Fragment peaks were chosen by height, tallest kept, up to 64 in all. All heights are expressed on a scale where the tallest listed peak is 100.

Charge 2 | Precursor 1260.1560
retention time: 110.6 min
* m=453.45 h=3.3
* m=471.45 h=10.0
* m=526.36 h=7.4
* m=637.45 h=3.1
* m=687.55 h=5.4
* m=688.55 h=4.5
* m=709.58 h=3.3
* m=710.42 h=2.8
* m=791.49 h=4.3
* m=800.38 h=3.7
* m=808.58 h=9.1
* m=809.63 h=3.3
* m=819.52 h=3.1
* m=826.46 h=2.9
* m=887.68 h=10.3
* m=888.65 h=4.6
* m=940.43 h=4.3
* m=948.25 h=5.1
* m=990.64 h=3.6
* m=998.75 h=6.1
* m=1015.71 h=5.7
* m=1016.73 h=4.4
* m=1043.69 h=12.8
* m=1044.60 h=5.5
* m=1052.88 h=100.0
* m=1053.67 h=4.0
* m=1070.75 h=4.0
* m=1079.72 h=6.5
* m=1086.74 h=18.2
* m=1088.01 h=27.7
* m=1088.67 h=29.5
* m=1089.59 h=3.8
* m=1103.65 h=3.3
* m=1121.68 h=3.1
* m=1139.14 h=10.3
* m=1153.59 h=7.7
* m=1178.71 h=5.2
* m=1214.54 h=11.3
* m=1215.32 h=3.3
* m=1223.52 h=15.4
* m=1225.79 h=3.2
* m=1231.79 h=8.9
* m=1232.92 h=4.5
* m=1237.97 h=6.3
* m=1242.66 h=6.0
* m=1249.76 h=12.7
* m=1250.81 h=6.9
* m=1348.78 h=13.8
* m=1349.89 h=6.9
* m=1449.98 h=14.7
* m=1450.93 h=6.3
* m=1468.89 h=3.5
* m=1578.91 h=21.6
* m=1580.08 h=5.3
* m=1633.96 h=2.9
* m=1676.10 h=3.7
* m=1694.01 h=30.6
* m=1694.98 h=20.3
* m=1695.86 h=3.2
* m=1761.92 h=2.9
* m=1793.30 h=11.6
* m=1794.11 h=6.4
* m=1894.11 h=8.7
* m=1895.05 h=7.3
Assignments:
471.45  y4
687.55  y6
887.68  y8
1015.71  y9
1086.74  y10
1249.76  y11
1348.78  y12
1449.98  y13
1578.91  y14
1694.01  y15
1894.11  y17
1052.88  y19^2
1088.01  y20^2
826.46  b7
1070.75  b9
453.45  y4-H2O
998.75  y9-NH3
1231.79  y11-H2O
1676.10  y15-H2O
1043.69  y19-H2O^2
709.58  b6-H2O
808.58  b7-H2O
1153.59  b10-H2O
1242.66  a11
809.63  b7-H2O iso1
888.65  y8 iso1
1016.73  y9 iso1
1232.92  y11-H2O iso1
1250.81  y11 iso1
1349.89  y12 iso1
1450.93  y13 iso1
1580.08  y14 iso1
1694.98  y15 iso1
1895.05  y17 iso1
Peptide call: [Carbamidomethyl]-WTAPLTVDETVYAQSLTDKPVK
Match probability: 0.70
Alternatives: none found

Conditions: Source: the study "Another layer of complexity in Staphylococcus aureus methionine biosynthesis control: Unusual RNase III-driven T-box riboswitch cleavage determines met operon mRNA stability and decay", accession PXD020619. Organism of origin: Staphylococcus aureus subsp. aureus str. Newman. Enzyme: trypsin. Fragmentation method: CID. Expect fragment mass errors of up to 0.5 m/z.